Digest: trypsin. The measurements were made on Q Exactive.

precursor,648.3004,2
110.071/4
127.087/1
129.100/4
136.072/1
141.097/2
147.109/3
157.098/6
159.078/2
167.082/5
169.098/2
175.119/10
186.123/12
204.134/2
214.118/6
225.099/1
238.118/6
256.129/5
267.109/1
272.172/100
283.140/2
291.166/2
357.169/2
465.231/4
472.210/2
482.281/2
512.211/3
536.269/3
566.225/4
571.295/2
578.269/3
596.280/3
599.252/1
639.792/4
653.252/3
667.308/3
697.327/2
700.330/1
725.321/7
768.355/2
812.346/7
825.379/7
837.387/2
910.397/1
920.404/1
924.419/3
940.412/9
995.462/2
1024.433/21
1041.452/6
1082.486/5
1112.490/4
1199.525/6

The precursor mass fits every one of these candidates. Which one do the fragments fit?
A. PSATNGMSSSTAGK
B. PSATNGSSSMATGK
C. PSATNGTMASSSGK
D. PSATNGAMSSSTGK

Answer: C

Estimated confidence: 99%
Fragment annotation:
157.098	a(2)
167.082	b(2)-H2O
186.123	y(2)-H2O
204.134	y(2)
238.118	b(3)-H2O
256.129	b(3)
291.166	y(3)
465.231	y(5)
536.269	y(6)
667.308	y(7)
768.355	y(8)
825.379	y(9)
Another precursor seems to contribute: NVSASHESPDPR, 2+, precursor 648.30. Ions: y(1) 175.119, b(2) 214.118, y(2) 272.172, b(6) 596.280, y(6) 700.330, b(7) 725.321, y(7) 837.387, y(8) 924.419, b(10) 1024.433, y(10) 1082.486